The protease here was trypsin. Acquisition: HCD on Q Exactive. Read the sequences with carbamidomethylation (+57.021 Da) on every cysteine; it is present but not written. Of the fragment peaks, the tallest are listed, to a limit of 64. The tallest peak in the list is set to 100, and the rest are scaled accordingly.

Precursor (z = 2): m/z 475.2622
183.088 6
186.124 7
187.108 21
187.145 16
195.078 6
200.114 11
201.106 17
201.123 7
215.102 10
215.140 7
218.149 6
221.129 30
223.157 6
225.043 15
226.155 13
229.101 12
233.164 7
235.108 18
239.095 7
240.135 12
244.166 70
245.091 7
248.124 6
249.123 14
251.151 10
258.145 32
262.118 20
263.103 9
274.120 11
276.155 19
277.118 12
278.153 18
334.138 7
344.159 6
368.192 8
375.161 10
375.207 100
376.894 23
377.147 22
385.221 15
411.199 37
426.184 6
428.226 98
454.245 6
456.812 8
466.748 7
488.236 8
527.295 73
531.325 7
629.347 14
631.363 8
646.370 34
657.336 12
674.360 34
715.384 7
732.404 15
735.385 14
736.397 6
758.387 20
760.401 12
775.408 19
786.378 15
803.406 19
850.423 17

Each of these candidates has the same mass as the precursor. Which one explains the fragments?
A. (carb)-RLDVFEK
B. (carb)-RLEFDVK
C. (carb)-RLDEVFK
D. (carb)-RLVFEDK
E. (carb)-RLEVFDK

A
Matched b and y ions by option: 6 for A, 2 for B, 3 for C, 2 for D and 2 for E.

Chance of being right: 0.85
Matched peaks: 276.16 is y2 | 200.11 is b1 | 428.23 is b3 | 527.30 is b4 | 674.36 is b5 | 803.41 is b6 | 258.15 is y2-H2O | 411.20 is b3-NH3 | 657.34 is b5-NH3 | 786.38 is b6-NH3 | 646.37 is a5 | 775.41 is a6 | 466.75 is precursor-NH3++